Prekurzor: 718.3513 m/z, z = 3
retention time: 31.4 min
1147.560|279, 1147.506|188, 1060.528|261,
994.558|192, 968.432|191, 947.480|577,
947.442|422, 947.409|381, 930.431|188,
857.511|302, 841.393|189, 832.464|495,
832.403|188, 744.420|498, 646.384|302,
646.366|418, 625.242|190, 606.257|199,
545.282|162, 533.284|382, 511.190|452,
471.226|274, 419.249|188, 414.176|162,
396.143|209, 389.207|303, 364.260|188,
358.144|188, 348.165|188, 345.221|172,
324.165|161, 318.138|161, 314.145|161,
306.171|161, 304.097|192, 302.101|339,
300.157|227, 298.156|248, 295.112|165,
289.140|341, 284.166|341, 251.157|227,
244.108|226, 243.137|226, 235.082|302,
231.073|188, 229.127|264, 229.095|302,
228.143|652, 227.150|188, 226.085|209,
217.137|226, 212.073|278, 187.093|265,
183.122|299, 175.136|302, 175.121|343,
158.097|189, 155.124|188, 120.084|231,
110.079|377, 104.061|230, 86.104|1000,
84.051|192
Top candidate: INNESTLSM(ox)SIDDAINLMR (prob. 99%)
Mods: oxidation on M9
Theoretical neutral mass: 2152.0140 Da
Mass error: +8.4 ppm
Bond coverage: 11 of 18
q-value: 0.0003
Neutral mass: 2152.032 Da
Annotated peaks:
y1-NH3: 158.097
y1: 175.121
b2: 228.143
y2-NH3: 289.140
internal DAI: 300.157
internal DDA: 302.101
y2: 306.171
internal EST: 318.138
b3-H2O: 324.165
internal LSM(ox): 348.165
internal NNE: 358.144
internal STLS: 389.207
y3: 419.249
b4: 471.226
y4: 533.284
y5: 646.366
y7: 832.464
b8-H2O: 841.393
y8-NH3: 930.431
y8: 947.480
y9: 1060.528
y10: 1147.560

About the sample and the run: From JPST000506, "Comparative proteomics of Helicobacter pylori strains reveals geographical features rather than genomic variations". Recorded for this sample: organism: Helicobacter pylori. Protease: trypsin.